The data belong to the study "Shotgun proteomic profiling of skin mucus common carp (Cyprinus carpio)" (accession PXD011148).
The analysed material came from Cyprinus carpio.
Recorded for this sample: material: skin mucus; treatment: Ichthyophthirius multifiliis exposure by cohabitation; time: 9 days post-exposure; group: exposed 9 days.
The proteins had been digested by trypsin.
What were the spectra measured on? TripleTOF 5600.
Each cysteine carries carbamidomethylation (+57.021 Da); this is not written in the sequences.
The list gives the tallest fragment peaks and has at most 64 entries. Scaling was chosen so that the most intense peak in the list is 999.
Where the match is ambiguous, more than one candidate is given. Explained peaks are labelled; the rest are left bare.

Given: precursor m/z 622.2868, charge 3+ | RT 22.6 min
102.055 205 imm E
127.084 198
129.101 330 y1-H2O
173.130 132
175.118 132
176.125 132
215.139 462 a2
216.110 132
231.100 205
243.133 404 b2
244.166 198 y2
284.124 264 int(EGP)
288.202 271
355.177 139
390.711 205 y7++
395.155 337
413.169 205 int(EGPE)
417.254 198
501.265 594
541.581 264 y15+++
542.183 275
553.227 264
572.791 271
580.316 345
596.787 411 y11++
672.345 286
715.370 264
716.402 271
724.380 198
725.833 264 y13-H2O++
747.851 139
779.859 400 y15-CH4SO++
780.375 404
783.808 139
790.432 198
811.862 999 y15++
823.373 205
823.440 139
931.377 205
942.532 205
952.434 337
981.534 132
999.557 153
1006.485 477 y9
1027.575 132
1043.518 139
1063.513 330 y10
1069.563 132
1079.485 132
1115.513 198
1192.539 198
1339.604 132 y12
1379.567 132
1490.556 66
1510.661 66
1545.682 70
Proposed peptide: IEGPEM[Oxidation]EGPEGGFKM[Oxidation]PK
Confidence: fairly confident
Chemical formula: C80H125N19O28S2
Calculated monoisotopic mass: 1863.8383 Da
Bond coverage: 7 of 16
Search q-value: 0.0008
Source protein: LOW QUALITY PROTEIN: neuroblast differentiation-associated protein AHNAK-like (LOC109077176, A0A9R0ADB4)
Observed mass: 1863.839 Da